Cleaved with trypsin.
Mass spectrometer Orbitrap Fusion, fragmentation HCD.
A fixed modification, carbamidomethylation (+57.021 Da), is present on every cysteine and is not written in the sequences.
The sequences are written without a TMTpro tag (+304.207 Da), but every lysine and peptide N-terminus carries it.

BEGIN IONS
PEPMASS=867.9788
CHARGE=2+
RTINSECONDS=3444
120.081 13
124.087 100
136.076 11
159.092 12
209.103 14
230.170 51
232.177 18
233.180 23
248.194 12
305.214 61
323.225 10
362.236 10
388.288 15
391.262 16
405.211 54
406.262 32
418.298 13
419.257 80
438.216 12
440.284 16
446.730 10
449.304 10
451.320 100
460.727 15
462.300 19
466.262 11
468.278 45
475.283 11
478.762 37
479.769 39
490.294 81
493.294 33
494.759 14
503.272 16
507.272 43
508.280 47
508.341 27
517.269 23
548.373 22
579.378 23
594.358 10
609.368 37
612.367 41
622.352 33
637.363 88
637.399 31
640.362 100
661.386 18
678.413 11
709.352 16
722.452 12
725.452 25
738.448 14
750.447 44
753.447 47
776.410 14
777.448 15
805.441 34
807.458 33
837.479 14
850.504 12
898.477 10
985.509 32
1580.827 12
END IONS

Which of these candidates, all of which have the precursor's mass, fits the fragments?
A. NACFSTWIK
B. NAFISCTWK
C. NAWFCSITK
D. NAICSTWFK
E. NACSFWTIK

Which one? B, NAFISCTWK. Matching b and y ions: 3 for A, 10 for B, 3 for C, 3 for D and 3 for E.

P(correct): 0.99
Annotated peaks: 451.320 [y1+] | 637.399 [y2+] | 738.448 [y3+] | 898.477 [y4+] | 985.509 [y5+] | 419.257 [b1+] | 490.294 [b2+] | 637.363 [b3+] | 750.447 [b4+] | 837.479 [b5+] | 391.262 [a1+] | 462.300 [a2+] | 609.368 [a3+] | 722.452 [a4+] | 120.081 [imm(F)] | 159.092 [imm(W)] | 305.214 [intact tag]